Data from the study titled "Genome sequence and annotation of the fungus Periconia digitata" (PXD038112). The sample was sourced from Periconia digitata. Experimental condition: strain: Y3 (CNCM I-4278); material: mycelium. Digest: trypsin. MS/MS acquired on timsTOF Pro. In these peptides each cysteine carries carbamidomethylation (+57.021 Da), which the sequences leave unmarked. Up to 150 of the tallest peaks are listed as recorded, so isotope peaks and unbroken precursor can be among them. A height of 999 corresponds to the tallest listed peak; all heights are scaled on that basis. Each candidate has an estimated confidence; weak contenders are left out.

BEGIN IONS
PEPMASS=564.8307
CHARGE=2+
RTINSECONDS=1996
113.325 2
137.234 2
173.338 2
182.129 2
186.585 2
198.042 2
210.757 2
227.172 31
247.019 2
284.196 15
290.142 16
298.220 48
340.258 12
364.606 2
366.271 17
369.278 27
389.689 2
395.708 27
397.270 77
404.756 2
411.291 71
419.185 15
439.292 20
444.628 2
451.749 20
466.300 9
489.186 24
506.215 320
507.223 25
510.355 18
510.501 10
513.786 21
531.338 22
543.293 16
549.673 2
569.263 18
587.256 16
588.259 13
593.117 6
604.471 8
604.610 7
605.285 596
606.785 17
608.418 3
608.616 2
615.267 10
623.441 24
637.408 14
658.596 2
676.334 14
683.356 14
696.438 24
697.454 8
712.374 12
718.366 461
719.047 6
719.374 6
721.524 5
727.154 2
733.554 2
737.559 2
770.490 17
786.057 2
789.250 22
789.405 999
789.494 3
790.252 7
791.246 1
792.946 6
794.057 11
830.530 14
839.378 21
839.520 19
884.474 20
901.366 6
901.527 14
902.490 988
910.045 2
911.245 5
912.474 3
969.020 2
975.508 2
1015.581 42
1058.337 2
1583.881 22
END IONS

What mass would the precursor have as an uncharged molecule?
1127.647 Da, obtained as 2 × (m/z − 1.00728).

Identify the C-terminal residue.
R, that is, arginine.

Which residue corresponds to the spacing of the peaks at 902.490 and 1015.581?
Observed 113.091, residue mass 113.084, matched to leucine or isoleucine (L/I).

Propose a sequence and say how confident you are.
1. LLLALVSEDR (99%)

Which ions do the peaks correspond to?
227.172 b2, 284.196 internal ALV, 290.142 y2, 340.258 b3, 411.291 b4, 419.185 y3, 451.749 y8 2+, 489.186 y4-NH3, 506.215 y4, 507.223 y4 isotope, 605.285 y5, 623.441 b6, 718.366 y6, 719.374 y6 isotope, 789.405 y7, 839.520 b8, 884.474 y8-H2O, 902.490 y8, 1015.581 y9